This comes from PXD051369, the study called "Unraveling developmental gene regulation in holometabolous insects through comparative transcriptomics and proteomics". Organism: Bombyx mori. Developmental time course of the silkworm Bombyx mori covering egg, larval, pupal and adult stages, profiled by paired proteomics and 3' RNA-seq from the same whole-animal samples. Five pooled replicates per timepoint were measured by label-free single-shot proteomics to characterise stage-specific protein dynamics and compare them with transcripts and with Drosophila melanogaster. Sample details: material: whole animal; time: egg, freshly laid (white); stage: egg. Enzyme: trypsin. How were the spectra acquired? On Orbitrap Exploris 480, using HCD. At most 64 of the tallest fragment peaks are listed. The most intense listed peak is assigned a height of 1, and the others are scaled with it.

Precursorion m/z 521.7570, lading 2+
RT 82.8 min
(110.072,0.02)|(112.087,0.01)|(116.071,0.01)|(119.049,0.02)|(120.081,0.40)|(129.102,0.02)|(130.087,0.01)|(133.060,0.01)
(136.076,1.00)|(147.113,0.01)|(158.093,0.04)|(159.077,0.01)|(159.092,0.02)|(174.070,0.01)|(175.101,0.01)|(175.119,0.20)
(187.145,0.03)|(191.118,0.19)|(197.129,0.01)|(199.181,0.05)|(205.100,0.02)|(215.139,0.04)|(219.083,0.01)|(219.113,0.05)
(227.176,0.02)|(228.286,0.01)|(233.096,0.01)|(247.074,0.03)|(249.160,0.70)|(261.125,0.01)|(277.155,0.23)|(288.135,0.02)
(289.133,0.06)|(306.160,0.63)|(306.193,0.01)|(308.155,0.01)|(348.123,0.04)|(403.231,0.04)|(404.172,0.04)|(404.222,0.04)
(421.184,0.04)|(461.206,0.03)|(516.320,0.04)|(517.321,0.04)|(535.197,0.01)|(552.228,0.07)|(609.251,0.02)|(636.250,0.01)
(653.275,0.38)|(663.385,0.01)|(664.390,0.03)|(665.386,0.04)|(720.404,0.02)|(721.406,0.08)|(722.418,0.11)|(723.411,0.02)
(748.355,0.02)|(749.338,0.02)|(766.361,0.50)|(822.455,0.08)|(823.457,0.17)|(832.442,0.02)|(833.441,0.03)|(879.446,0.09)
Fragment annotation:
y1 +R	175.119
y2 +M	306.160
y3 +D	421.184
y4 +M	552.228
y5 +T	653.275
y6 +I	766.361
y7 +L	879.446
b2 +YL	277.155
y1-NH3	158.093
y2-NH3	289.133
y4-NH3	535.197
y5-NH3	636.250
y6-H2O	748.355
y6-NH3	749.338
a2	249.160
IT-CO internal	187.145
IT-H2O internal	197.129
LI-CO internal	199.181
TM-CO internal	205.100
IT internal	215.139
LI internal	227.176
TM internal	233.096
MD internal	247.074
TMD internal	348.123
ITMD internal	461.206
imm R-NH3	112.087
imm Y	136.076
Candidate: YLITMDMR
Chance of being right: 99%
Chemical formula: C45H75N11O13S2 | Calculated mass: 1041.4987 Da | Bond coverage: 7 of 7 | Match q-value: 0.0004 | Protein: TROVE domain-containing protein (A0A8R1WIG7) | Location: 395-402 | Species: Bombyx mori | Observed mass: 1041.499 Da | Order taken from the database: none